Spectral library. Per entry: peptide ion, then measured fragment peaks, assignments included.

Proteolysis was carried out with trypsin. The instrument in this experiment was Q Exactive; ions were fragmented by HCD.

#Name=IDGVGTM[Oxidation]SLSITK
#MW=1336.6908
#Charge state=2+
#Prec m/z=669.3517
│ m/e │ Int. │ ion │
│ 101.071 │ 11 │  │
│ 102.055 │ 11 │  │
│ 110.072 │ 15 │  │
│ 120.081 │ 29 │  │
│ 127.087 │ 27 │  │
│ 129.102 │ 53 │ y1-H2O │
│ 130.086 │ 15 │ y1-NH3 │
│ 136.076 │ 33 │  │
│ 143.118 │ 30 │  │
│ 147.113 │ 24 │ y1 │
│ 157.097 │ 10 │  │
│ 159.076 │ 11 │  │
│ 159.092 │ 22 │  │
│ 166.086 │ 11 │  │
│ 169.134 │ 28 │  │
│ 171.113 │ 20 │  │
│ 175.119 │ 32 │  │
│ 183.112 │ 12 │  │
│ 185.164 │ 16 │  │
│ 201.123 │ 31 │ a2 │
│ 204.134 │ 10 │  │
│ 226.118 │ 15 │  │
│ 229.118 │ 37 │ b2 │
│ 235.106 │ 12 │  │
│ 242.150 │ 16 │  │
│ 248.160 │ 24 │ y2 │
│ 263.102 │ 11 │  │
│ 271.141 │ 16 │  │
│ 286.139 │ 76 │ b3 │
│ 288.136 │ 27 │  │
│ 339.202 │ 40 │  │
│ 357.213 │ 37 │  │
│ 403.123 │ 11 │  │
│ 448.276 │ 20 │ y4 │
│ 451.267 │ 10 │  │
│ 468.245 │ 11 │ y9-H2O++ │
│ 475.247 │ 62 │  │
│ 503.256 │ 18 │  │
│ 546.292 │ 12 │ y11-H2O++ │
│ 588.321 │ 14 │  │
│ 619.309 │ 10 │  │
│ 648.393 │ 13 │ y6 │
│ 650.288 │ 11 │  │
│ 651.294 │ 12 │  │
│ 659.809 │ 22 │  │
│ 660.326 │ 20 │  │
│ 732.389 │ 10 │  │
│ 795.434 │ 10 │ y7 │
│ 796.415 │ 10 │  │
│ 838.381 │ 12 │  │
│ 850.409 │ 14 │  │
│ 851.407 │ 19 │  │
│ 889.513 │ 26 │  │
│ 896.477 │ 14 │ y8 │
│ 897.430 │ 15 │  │
│ 935.486 │ 12 │ y9-H2O │
│ 936.473 │ 22 │ y9-NH3 │
│ 949.485 │ 29 │  │
│ 953.499 │ 100 │ y9 │
│ 972.507 │ 11 │  │
│ 1050.510 │ 18 │  │
│ 1109.587 │ 15 │ y11 │
│ 1184.602 │ 13 │  │
│ 1224.613 │ 19 │ y12 │
$$$$
Estimated confidence: 99%

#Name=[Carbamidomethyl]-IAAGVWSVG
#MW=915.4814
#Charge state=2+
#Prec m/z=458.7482
│ m/e │ Int. │ ion │
│ 70.066 │ 14 │  │
│ 72.081 │ 100 │ imm(V) │
│ 72.084 │ 2 │  │
│ 74.061 │ 1 │  │
│ 84.045 │ 3 │  │
│ 84.081 │ 6 │  │
│ 86.097 │ 42 │ imm(L/I) │
│ 90.055 │ 3 │  │
│ 96.818 │ 9 │  │
│ 101.071 │ 3 │ int(AG-CO) │
│ 102.055 │ 1 │  │
│ 110.071 │ 1 │  │
│ 115.087 │ 1 │  │
│ 120.081 │ 14 │  │
│ 129.066 │ 3 │ int(AG) │
│ 129.102 │ 7 │  │
│ 130.065 │ 35 │  │
│ 136.075 │ 9 │  │
│ 139.049 │ 1 │  │
│ 143.118 │ 16 │ a1 │
│ 147.113 │ 5 │  │
│ 157.097 │ 1 │ y2-H2O │
│ 157.133 │ 3 │  │
│ 159.077 │ 1 │  │
│ 159.092 │ 6 │ imm(W) │
│ 159.112 │ 16 │ int(SV-CO) │
│ 161.092 │ 3 │  │
│ 169.098 │ 1 │ int(SV-H2O) │
│ 171.112 │ 1 │ b1 │
│ 173.128 │ 1 │  │
│ 175.107 │ 12 │ y2 │
│ 175.119 │ 5 │  │
│ 177.102 │ 1 │  │
│ 185.128 │ 1 │  │
│ 187.086 │ 1 │  │
│ 187.107 │ 8 │ int(SV) │
│ 197.128 │ 3 │  │
│ 201.122 │ 4 │  │
│ 207.112 │ 1 │  │
│ 213.086 │ 4 │  │
│ 214.155 │ 8 │ a2 │
│ 216.122 │ 4 │  │
│ 218.112 │ 1 │  │
│ 228.134 │ 1 │ int(AGV) │
│ 242.149 │ 18 │ b2 │
│ 244.154 │ 6 │  │
│ 246.179 │ 2 │  │
│ 249.160 │ 5 │  │
│ 297.155 │ 3 │  │
│ 304.162 │ 3 │  │
│ 313.187 │ 14 │ b3 │
│ 314.186 │ 2 │  │
│ 343.167 │ 1 │  │
│ 370.208 │ 37 │ b4 │
│ 441.284 │ 11 │ a5 │
│ 456.226 │ 1 │  │
│ 469.276 │ 26 │ b5 │
│ 483.236 │ 1 │  │
│ 595.319 │ 6 │  │
│ 603.292 │ 4 │  │
│ 655.353 │ 3 │ b6 │
│ 724.374 │ 4 │ b7-H2O │
│ 742.380 │ 5 │ b7 │
│ 743.395 │ 1 │  │
$$$$
Estimated confidence: 90%

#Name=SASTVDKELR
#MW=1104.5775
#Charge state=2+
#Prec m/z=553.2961
│ m/e │ Int. │ ion │
│ 84.081 │ 17 │ imm(K-NH3) │
│ 86.097 │ 23 │ imm(L/I) │
│ 101.071 │ 10 │  │
│ 110.072 │ 12 │  │
│ 129.102 │ 34 │  │
│ 130.086 │ 10 │  │
│ 131.081 │ 72 │ a2 │
│ 141.102 │ 40 │  │
│ 143.118 │ 8 │  │
│ 147.113 │ 27 │  │
│ 159.076 │ 65 │ b2 │
│ 169.097 │ 66 │  │
│ 171.076 │ 9 │ int(ST-H2O) │
│ 173.128 │ 10 │  │
│ 175.119 │ 29 │ y1 │
│ 189.087 │ 14 │ int(ST) │
│ 217.081 │ 8 │  │
│ 218.150 │ 19 │  │
│ 228.097 │ 15 │ b3-H2O │
│ 240.134 │ 8 │  │
│ 241.094 │ 8 │  │
│ 244.165 │ 8 │  │
│ 246.108 │ 13 │ b3 │
│ 248.138 │ 12 │  │
│ 259.104 │ 12 │  │
│ 266.149 │ 23 │  │
│ 288.203 │ 60 │ y2 │
│ 294.180 │ 10 │  │
│ 309.192 │ 7 │  │
│ 311.134 │ 11 │  │
│ 329.146 │ 27 │ b4-H2O │
│ 337.187 │ 48 │  │
│ 368.230 │ 8 │  │
│ 379.174 │ 8 │  │
│ 380.225 │ 20 │ y6++ │
│ 381.213 │ 8 │  │
│ 382.214 │ 9 │  │
│ 386.239 │ 79 │  │
│ 408.224 │ 98 │  │
│ 417.246 │ 12 │ y3 │
│ 426.235 │ 9 │  │
│ 430.745 │ 32 │ y7++ │
│ 447.736 │ 12 │  │
│ 461.250 │ 10 │  │
│ 465.257 │ 17 │ y8-H2O++ │
│ 474.261 │ 100 │ y8++ │
│ 483.292 │ 66 │  │
│ 500.289 │ 9 │  │
│ 500.778 │ 10 │ y9-H2O++ │
│ 509.780 │ 29 │ y9++ │
│ 535.286 │ 19 │  │
│ 535.776 │ 7 │  │
│ 536.252 │ 10 │  │
│ 536.322 │ 52 │  │
│ 544.294 │ 30 │ p-H2O++ │
│ 545.344 │ 27 │ y4 │
│ 546.338 │ 9 │  │
│ 660.367 │ 58 │ y5 │
│ 683.409 │ 10 │  │
│ 759.435 │ 40 │ y6 │
│ 818.389 │ 11 │ b8 │
│ 832.416 │ 13 │  │
│ 860.483 │ 26 │ y7 │
│ 947.514 │ 50 │ y8 │
$$$$
Estimated confidence: 99%